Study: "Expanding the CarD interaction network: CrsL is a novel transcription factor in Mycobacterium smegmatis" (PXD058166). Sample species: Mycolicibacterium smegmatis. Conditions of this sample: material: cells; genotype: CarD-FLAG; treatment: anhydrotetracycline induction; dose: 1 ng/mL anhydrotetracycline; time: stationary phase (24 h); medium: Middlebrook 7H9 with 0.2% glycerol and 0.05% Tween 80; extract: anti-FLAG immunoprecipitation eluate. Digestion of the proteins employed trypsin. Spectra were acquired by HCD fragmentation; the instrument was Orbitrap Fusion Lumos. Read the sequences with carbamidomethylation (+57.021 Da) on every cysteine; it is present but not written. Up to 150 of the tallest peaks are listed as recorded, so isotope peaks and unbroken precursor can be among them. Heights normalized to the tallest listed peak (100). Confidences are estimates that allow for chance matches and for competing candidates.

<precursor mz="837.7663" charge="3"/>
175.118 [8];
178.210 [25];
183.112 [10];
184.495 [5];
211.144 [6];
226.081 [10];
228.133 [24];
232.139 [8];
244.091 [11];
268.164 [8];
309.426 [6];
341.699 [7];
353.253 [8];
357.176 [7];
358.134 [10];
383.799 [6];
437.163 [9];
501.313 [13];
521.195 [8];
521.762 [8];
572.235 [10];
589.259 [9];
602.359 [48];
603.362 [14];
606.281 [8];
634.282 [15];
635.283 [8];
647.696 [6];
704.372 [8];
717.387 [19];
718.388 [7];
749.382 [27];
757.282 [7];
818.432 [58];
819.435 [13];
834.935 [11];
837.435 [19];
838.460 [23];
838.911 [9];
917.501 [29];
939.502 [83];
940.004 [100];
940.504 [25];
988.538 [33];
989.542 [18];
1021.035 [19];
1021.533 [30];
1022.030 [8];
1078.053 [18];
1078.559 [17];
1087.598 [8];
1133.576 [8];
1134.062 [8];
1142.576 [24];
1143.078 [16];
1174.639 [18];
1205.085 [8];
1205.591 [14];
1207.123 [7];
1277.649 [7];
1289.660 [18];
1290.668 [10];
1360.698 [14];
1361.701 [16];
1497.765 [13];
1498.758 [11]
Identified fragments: 175.118 is y1 | 211.144 is int PL | 226.081 is int NE-H2O | 228.133 is b2 | 232.139 is y2 | 244.091 is int NE | 268.164 is int PLG | 357.176 is b3 | 358.134 is int NEN | 501.313 is y5 | 521.195 is int NENY | 602.359 is y6 | 603.362 is y6 iso1 | 606.281 is a5 | 634.282 is b5 | 635.283 is b5 iso1 | 717.387 is y7 | 718.388 is y7 iso1 | 749.382 is y15++ | 818.432 is y8 | 819.435 is y8 iso1 | 917.501 is y9 | 939.502 is y19++ | 940.004 is y19++ iso1 | 940.504 is y19++ iso2 | 988.538 is y10 | 989.542 is y10 iso1 | 1021.035 is y20++ | 1021.533 is y20++ iso1 | 1022.030 is y20++ iso2 | 1078.053 is y21++ | 1078.559 is y21++ iso1 | 1087.598 is y11 | 1133.576 is b10-H2O | 1134.062 is y22-NH3++ | 1142.576 is y22++ | 1143.078 is y22++ iso1 | 1174.639 is y12 | 1205.591 is b11-NH3 | 1289.660 is y13 | 1290.668 is y13 iso1 | 1360.698 is y14 | 1361.701 is y14 iso1 | 1497.765 is y15 | 1498.758 is y15 iso1
Top hit: LNENYPLGIHADSVAVTDTGLVGR
Match confidence: 99%
PTMs: none | Calculated mass: 2510.2765 Da | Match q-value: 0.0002 | Order not shown by the fragments: L1-N2, P6-I9, G20-V22